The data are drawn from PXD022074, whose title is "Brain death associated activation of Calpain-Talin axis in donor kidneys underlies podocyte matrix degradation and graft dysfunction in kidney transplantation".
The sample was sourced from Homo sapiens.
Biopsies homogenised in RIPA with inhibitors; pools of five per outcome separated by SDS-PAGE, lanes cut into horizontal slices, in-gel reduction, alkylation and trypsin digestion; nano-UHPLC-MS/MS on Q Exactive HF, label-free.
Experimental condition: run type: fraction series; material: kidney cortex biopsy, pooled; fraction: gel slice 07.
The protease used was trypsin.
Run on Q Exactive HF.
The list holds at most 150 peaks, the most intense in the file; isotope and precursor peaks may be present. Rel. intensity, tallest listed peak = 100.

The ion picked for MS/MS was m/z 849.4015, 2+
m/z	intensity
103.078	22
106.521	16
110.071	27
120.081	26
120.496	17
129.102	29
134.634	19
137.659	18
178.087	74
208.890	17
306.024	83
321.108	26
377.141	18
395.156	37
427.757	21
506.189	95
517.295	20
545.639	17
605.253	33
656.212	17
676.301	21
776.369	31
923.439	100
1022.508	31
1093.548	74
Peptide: (ac)-YDGQVAVFGSDLQEK (good, 90%)
Modified residues: acetylation on the N-terminus
Molecular formula: C75H112N18O27
Calculated monoisotopic mass: 1696.7944 Da
Backbone bonds with an ion: 7 of 14
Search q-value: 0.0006
Precursor neutral mass: 1696.788 Da
Ion assignments: 517.295 is y4; 776.369 is y7; 923.439 is y8; 1022.508 is y9; 1093.548 is y10; 321.108 is b2; 506.189 is b4; 605.253 is b5; 676.301 is b6; 129.102 is y1-H2O; 178.087 is a1; 120.081 is imm F